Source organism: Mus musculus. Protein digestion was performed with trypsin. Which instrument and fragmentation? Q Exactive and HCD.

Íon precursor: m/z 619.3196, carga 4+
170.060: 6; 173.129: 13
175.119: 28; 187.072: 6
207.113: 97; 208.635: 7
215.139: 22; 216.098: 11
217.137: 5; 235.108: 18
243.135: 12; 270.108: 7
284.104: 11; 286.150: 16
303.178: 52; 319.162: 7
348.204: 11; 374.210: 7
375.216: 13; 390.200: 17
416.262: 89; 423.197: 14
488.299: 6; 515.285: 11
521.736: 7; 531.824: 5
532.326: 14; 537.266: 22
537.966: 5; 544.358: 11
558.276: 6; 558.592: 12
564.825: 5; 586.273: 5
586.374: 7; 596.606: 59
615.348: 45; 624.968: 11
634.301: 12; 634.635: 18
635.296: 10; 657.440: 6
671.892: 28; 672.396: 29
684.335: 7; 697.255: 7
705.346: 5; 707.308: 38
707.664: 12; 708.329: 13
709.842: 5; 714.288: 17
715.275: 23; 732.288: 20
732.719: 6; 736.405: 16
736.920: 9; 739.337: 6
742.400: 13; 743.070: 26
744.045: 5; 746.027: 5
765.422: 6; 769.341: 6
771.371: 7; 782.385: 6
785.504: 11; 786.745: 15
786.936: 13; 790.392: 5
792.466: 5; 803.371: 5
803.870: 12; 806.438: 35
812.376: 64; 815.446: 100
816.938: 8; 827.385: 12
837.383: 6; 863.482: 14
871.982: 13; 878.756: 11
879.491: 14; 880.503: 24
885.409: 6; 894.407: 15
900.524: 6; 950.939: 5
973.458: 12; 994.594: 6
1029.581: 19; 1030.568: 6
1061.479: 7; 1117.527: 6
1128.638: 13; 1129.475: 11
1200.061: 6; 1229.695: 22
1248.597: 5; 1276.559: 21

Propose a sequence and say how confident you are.
* WNTDNTLGTEITVEDQLARGLK - very strong, 99%

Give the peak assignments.
284.104 → b2-NH3
515.285 → y9^2+
544.358 → y5
564.825 → y10^2+
615.348 → y11^2+
657.440 → y6
671.892 → y12^2+
672.396 → y12^2+ isotope
714.288 → b6-H2O
715.275 → b6-NH3
732.288 → b6
736.405 → y13^2+
785.504 → y7
786.936 → y14^2+
806.438 → y15-H2O^2+
815.446 → y15^2+
827.385 → b7-H2O
863.482 → y16-NH3^2+
871.982 → y16^2+
900.524 → y8
1029.581 → y9
1128.638 → y10
1229.695 → y11
Apparently also in the isolation window: SFPLHFDENSFFAGDK (3+, m/z 619.95): b2 235.108, y3 319.162, y4 390.200, y5 537.266, y6 684.335, y7 771.371, y8 885.409, y10 1129.475, y11 1276.559